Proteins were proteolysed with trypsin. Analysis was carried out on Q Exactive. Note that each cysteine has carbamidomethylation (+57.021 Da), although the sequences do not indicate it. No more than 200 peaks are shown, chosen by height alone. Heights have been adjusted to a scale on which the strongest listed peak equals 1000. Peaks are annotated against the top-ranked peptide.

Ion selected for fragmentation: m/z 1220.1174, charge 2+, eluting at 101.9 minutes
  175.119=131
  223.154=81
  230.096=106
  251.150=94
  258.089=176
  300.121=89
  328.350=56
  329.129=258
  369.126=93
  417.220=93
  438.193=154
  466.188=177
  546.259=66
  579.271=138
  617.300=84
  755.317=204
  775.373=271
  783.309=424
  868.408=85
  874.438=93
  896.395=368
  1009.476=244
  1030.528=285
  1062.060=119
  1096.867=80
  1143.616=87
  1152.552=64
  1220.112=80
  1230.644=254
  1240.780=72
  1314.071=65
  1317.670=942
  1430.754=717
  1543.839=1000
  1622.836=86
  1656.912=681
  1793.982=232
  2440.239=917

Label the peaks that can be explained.
y1+ (175.119), y3+ (417.220), y4+ (546.259), y5+ (617.300), y7+ (775.373), y8+ (874.438), y10+ (1030.528), y11+ (1143.616), y12+ (1230.644), y13+ (1317.670), y14+ (1430.754), y15+ (1543.839), y16+ (1656.912), y17+ (1793.982), b7+ (783.309), b8+ (896.395), b9+ (1009.476), b3-H2O+ (300.121), a7+ (755.317), p++ (1220.112), int(HL-CO) (223.154), int(PC-CO) (230.096), int(HL) (251.150), int(PC) (258.089), int(PCA) (329.129), int(PCAH) (466.188), int(PCAHL) (579.271)

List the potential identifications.
1) STEPCAHLLISSIGVVGTAEQNR | 99%

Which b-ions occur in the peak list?
b7, b8 and b9.

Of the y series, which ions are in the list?
y1, y3, y4, y5, y7, y8, y10, y11, y12, y13, y14, y15, y16 and y17.